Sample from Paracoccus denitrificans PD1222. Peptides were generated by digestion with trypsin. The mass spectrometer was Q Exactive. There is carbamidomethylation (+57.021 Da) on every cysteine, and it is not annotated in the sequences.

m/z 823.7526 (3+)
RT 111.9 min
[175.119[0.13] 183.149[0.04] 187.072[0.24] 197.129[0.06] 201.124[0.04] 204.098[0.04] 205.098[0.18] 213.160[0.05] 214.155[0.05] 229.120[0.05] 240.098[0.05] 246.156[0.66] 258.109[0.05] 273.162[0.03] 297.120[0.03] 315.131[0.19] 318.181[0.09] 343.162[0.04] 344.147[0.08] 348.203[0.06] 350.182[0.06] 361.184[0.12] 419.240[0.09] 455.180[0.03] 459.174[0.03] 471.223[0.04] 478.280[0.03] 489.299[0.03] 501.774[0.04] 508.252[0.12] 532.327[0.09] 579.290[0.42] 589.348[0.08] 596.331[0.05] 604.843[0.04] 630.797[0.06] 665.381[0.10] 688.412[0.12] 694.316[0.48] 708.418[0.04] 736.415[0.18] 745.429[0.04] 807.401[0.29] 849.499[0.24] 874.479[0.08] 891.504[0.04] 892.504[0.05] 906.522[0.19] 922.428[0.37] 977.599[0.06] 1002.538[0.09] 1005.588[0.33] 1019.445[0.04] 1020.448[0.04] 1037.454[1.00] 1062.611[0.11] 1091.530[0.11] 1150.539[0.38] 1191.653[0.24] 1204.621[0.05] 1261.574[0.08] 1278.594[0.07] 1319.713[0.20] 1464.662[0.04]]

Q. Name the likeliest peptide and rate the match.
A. FGLPIHAIGVGEQIDDLDAFDAR
Match probability: 0.99
Could also be: nothing close

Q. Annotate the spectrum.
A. y1+ 175.119; y2+ 246.156; y3+ 361.184; y4+ 508.252; y5+ 579.290; y6+ 694.316; y7+ 807.401; y8+ 922.428; y9+ 1037.454; y10+ 1150.539; y11+ 1278.594; y13+ 1464.662; b2+ 205.098; b3+ 318.181; b6+ 665.381; b7+ 736.415; b8+ 849.499; b9+ 906.522; b10+ 1005.588; b11+ 1062.611; b12+ 1191.653; b12++ 596.331; b13+ 1319.713; y9-H2O+ 1019.445; y11-NH3+ 1261.574; y11-H2O++ 630.797; a7+ 708.418; a10+ 977.599; int GE 187.072; int ID-CO 201.124; int ID 229.120; int EQ-H2O 240.098; int EQ 258.109; int GEQ-H2O 297.120; int GEQ 315.131; int GVGE 343.162; int IDD 344.147; int PIH 348.203; int PIHA 419.240; int DDLD 459.174; int PIHAI 532.327; int PIHAIG 589.348; y9-H2O+ M+1 1020.448

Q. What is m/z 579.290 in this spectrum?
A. m/z 579.290 = y5+; the last 5 residues (AFDAR), charge 1+.

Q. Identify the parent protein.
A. Signal recognition particle receptor FtsY (ftsY, A1B3C1), residues 313 to 335.